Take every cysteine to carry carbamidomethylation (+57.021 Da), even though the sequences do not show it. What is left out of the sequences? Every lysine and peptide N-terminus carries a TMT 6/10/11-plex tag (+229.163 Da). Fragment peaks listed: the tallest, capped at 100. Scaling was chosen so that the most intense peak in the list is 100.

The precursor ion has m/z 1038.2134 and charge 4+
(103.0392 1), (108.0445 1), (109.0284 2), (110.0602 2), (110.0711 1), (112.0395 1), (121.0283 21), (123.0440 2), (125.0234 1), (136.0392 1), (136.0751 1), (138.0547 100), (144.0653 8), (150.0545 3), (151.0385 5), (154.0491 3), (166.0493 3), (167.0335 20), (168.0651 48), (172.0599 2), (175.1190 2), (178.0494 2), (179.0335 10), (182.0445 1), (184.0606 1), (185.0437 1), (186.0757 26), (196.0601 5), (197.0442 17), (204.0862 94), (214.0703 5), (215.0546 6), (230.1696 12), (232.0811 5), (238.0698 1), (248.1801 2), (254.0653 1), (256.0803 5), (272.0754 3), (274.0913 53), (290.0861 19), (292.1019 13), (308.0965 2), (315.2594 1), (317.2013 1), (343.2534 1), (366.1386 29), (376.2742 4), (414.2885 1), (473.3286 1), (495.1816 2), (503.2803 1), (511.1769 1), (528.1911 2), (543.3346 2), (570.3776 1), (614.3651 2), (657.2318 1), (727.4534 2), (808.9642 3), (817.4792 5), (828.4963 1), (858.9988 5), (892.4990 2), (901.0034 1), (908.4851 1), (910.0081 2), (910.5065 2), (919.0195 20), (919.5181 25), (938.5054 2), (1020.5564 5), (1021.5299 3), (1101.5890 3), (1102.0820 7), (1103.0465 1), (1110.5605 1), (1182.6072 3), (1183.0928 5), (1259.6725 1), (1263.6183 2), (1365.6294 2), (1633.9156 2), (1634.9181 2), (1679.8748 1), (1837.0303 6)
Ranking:
1. LAEALTTSQNK carrying about 2515 Da of N-glycan of unsettled composition, taking the precursor as the M+1 isotope peak | 90%
Measured neutral mass: 4148.824 Da
Peak annotations: [(376.27, "y1"), (343.25, "b1"), (414.29, "b2"), (543.33, "b3"), (614.37, "b4"), (727.45, "b5"), (828.50, "b6"), (315.26, "a1"), (138.05, "ox HexNAc fragment"), (144.07, "ox HexNAc fragment"), (168.07, "ox HexNAc-2H2O"), (186.08, "ox HexNAc-H2O"), (204.09, "ox HexNAc"), (366.14, "ox HexHexNAc"), (528.19, "ox Hex2HexNAc"), (817.48, "Y0++"), (919.02, "Y1++"), (1020.56, "Y2++"), (1101.59, "Y3++"), (1182.61, "Y4++"), (1263.62, "Y5++"), (1837.03, "Y1"), (230.17, "whole tag"), (919.52, "Y1++ 13C"), (1102.08, "Y3++ 13C")]

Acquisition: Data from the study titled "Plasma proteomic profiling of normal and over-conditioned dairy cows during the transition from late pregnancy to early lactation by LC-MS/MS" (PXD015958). Sample from Bos taurus. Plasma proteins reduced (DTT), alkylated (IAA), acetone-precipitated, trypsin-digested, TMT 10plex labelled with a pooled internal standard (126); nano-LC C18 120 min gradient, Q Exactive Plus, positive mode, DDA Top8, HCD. Recorded for this sample: strain: Holstein; material: blood plasma. Protein digestion was performed with trypsin. Instrument | Q Exactive Plus.